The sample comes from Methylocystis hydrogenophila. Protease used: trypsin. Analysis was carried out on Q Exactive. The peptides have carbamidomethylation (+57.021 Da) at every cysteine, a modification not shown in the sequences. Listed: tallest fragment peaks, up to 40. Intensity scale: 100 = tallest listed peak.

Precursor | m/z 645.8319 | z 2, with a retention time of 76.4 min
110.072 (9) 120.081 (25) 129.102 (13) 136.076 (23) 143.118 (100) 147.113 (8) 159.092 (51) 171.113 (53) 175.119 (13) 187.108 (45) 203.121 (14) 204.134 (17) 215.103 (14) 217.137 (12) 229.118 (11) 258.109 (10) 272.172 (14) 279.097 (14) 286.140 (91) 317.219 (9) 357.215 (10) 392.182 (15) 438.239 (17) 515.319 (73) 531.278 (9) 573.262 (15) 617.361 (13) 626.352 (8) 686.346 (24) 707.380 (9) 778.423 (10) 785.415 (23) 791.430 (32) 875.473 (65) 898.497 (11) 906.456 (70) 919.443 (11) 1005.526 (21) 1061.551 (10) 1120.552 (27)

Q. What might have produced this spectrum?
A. GLDVDFEPTLGK
Reliability: almost certain, 99%

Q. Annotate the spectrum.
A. imm F at 120.081; y1-H2O at 129.102; a2 at 143.118; y1 at 147.113; b2 at 171.113; y2-NH3 at 187.108; y2 at 204.134; DV internal at 215.103; LD internal at 229.118; b3 at 286.140; y3 at 317.219; y5 at 515.319; y6-H2O at 626.352; y7 at 791.430; y8 at 906.456; y9 at 1005.526; y10 at 1120.552
Looks chimeric with: YDILVIGDEPR [z=2] - y1 at 175.119; y2 at 272.172; b2 at 279.097; b3 at 392.182; y5 at 573.262; y6 at 686.346; y7 at 785.415; y8 at 898.497